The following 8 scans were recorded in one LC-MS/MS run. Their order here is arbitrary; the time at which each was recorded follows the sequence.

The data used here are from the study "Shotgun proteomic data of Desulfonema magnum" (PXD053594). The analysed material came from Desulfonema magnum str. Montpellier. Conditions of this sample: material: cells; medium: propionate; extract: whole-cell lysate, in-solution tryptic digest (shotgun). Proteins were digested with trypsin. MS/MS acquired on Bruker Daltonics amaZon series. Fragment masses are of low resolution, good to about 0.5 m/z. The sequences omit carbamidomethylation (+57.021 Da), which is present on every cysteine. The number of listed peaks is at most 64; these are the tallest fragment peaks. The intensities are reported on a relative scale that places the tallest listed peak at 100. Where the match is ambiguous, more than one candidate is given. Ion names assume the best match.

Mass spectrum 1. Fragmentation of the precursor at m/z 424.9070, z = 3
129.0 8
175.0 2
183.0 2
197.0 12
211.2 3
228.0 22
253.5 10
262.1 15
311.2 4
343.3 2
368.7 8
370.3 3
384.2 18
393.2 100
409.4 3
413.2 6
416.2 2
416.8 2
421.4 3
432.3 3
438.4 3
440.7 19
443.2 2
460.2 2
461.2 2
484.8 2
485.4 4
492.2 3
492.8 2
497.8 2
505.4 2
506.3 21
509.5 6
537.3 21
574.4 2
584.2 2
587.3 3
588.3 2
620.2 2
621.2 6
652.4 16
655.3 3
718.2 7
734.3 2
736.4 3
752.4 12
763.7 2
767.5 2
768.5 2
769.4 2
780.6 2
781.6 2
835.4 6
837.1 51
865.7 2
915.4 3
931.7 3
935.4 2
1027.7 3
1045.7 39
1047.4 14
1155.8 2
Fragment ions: 262.1 (y2), 393.2 (y3), 197.0 (y3^2), 506.3 (y4), 253.5 (y4^2), 621.2 (y5), 311.2 (y5^2), 736.4 (y6), 368.7 (y6^2), 835.4 (y7), 1045.7 (y9), 587.3 (y10^2), 228.0 (b2), 438.4 (b4), 537.3 (b5), 652.4 (b6), 767.5 (b7), 384.2 (b7^2), 440.7 (b8^2)
Candidates:
* VKPLVDDLMSR 0.99
Eluted at 79.7 min

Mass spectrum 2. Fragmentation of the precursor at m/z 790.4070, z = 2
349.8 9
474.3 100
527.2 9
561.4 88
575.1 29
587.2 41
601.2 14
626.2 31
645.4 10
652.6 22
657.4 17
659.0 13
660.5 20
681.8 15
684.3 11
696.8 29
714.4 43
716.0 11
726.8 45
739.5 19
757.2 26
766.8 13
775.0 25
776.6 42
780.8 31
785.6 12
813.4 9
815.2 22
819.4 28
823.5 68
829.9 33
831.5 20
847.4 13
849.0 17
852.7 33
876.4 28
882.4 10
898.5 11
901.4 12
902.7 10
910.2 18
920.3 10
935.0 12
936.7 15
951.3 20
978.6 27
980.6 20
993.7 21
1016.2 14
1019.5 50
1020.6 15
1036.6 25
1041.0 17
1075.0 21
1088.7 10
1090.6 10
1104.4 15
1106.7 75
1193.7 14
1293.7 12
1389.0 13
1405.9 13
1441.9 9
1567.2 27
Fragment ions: 474.3 (y3), 561.4 (y4), 660.5 (y5), 823.5 (y6), 993.7 (y8), 1193.7 (y10), 587.2 (b6), 1019.5 (b10), 1106.7 (b11), 626.2 (b7-H2O), 1020.6 (b10 M+1)
Candidates:
* TGEVAEGLYVSWIR 0.99
Eluted at 133.8 min

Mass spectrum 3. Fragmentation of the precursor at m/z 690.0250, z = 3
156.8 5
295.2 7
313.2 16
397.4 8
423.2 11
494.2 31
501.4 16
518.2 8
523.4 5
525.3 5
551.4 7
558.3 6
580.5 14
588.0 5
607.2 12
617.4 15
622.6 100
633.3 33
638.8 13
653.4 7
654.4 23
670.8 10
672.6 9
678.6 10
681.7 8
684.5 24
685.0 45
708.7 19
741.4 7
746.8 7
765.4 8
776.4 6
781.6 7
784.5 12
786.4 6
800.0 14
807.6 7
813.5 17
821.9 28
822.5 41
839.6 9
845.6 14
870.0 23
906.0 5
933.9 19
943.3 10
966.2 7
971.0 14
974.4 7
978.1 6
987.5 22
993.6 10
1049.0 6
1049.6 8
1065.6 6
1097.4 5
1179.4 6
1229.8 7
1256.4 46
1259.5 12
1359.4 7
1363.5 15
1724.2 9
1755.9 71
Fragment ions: 501.4 (y4), 987.5 (y8), 494.2 (y8^2), 558.3 (y9^2), 1229.8 (y10), 708.7 (y11^2), 821.9 (y13^2), 1755.9 (y14), 978.1 (y16^2), 313.2 (b3), 653.4 (b6), 839.6 (b7), 784.5 (b13^2), 1724.2 (b14), 741.4 (y6-H2O), 295.2 (b3-H2O), 523.4 (b5-NH3), 933.9 (y15-H2O^2 or y15-NH3^2)
Candidates:
* LAQLNLWNKPMEERPTK 0.99
Eluted at 81.5 min

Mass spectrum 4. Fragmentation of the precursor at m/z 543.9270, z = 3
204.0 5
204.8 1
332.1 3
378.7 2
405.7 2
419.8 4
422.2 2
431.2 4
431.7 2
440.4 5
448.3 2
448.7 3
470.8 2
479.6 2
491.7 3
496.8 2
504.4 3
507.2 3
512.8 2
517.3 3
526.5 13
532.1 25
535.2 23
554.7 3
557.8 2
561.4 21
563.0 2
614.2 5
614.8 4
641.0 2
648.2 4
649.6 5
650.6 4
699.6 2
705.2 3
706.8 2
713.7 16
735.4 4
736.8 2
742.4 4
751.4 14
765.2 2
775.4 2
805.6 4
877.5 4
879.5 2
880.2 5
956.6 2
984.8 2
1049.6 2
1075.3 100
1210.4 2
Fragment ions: 204.0 (y2), 332.1 (y3), 504.4 (y5), 561.4 (y6), 648.2 (y7), 735.4 (y8), 879.5 (y10), 440.4 (y10^2), 751.4 (b8), 419.8 (b9^2), 448.3 (b10^2), 491.7 (b11^2), 535.2 (b12^2), 614.2 (b14^2), 713.7 (b16^2), 742.4 (b17^2), 431.2 (y10-H2O^2), 507.2 (b6-H2O), 526.5 (b12-H2O^2)
Candidates:
* MGHAGAIISGSSGTAQGK 0.99
Eluted at 34.1 min

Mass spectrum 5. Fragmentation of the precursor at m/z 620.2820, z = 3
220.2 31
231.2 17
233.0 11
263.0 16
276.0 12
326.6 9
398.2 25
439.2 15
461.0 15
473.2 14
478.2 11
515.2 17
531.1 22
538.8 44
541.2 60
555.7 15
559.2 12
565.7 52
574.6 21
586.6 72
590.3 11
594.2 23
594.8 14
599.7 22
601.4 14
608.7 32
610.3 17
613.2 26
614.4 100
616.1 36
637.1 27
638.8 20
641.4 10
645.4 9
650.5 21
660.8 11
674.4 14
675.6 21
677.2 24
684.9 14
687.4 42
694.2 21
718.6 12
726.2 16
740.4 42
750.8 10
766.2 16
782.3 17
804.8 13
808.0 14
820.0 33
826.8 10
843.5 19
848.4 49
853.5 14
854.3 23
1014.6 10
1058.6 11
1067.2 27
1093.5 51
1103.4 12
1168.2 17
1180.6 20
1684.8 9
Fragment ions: 473.2 (y4), 687.4 (y6), 820.0 (y13^2), 848.4 (y14^2), 541.2 (b4), 461.0 (b7^2), 694.2 (b11^2), 750.8 (b12^2), 1684.8 (b14), 684.9 (b11-H2O^2), 538.8 (y9^2 or b13^3), 586.6 (y5 or b9^2), 614.4 (prec-H2O^3)
Candidates:
* YGCCLEHHDTLNIAR 0.99
Eluted at 56.0 min

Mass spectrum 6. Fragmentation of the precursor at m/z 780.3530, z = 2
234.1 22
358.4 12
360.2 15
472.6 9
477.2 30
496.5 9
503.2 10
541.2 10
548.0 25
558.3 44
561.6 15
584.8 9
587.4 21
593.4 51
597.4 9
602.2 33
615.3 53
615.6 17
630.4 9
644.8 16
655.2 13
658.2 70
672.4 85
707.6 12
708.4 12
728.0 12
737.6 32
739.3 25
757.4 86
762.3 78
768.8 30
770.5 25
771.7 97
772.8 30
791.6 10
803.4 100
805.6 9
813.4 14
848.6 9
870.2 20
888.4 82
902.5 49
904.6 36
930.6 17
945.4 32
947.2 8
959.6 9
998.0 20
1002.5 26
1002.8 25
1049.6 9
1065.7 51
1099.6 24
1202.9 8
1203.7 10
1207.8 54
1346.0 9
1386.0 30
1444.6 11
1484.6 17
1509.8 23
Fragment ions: 360.2 (y3), 558.3 (y5), 615.3 (y6), 672.4 (y7), 803.4 (y8), 902.5 (y9), 1065.7 (y10), 602.2 (y11^2), 658.2 (b7), 757.4 (b8), 888.4 (b9), 945.4 (b10), 1002.5 (b11), 1099.6 (b12), 597.4 (y6-H2O), 477.2 (b6-H2O), 739.3 (b8-H2O), 541.2 (y5-NH3 or b12-H2O^2), 771.7 (prec-H2O^2)
Candidates:
* GSAAAHYVMGGPTANR 0.99
Eluted at 42.6 min

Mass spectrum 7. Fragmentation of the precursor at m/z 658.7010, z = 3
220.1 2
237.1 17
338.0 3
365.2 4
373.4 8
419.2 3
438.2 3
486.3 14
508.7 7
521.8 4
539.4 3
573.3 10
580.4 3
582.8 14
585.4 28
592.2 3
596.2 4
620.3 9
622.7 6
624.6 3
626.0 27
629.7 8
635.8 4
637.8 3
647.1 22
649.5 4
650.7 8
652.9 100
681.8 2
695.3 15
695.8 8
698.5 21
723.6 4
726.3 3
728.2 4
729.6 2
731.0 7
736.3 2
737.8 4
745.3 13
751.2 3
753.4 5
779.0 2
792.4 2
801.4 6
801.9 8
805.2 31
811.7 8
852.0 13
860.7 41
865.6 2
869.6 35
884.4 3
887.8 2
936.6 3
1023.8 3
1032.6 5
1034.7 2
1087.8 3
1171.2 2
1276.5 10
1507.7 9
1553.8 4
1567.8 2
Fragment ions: 373.4 (y3), 486.3 (y4), 585.4 (y5), 698.5 (y6), 811.7 (y7), 539.4 (y9^2), 805.2 (y15^2), 869.6 (y16^2), 626.0 (y17^3), 237.1 (b2), 365.2 (b3), 723.6 (b7), 1034.7 (b10), 1276.5 (b12), 695.8 (b13^2), 745.3 (b14^2), 860.7 (y16-H2O^2), 573.3 (b11-H2O^2), 652.9 (prec-H2O^3)
Candidates:
* VHQTGSLSSHEIIVLPTR 0.99
Eluted at 75.3 min

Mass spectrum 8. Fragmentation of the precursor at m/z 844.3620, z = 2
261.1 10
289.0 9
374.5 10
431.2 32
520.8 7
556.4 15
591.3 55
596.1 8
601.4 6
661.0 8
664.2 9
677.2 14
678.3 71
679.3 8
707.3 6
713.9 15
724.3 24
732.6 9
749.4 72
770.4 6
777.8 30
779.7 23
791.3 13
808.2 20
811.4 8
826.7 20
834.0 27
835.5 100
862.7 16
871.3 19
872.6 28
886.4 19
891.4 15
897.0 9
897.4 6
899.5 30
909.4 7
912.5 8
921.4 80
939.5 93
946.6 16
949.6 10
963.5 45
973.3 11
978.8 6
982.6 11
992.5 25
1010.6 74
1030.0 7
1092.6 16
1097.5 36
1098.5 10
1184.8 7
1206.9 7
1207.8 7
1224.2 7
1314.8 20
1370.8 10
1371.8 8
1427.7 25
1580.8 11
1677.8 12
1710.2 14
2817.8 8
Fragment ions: 261.1 (y2), 374.5 (y3), 431.2 (y4), 591.3 (y5), 678.3 (y6), 749.4 (y7), 862.7 (y8), 963.5 (y9), 1092.6 (y10), 1370.8 (y12), 596.1 (b5), 939.5 (b8), 1010.6 (b9), 1097.5 (b10), 1314.8 (b12), 1427.7 (b13), 946.6 (y9-NH3), 707.3 (b6-H2O), 808.2 (b7-H2O), 921.4 (b8-H2O), 992.5 (b9-H2O), 835.5 (prec-H2O^2), 679.3 (y6 M+1), 1098.5 (b10 M+1), 1371.8 (y12 M+1)
Candidates:
* GEMFMETLASCGLNK 0.99
Eluted at 120.0 min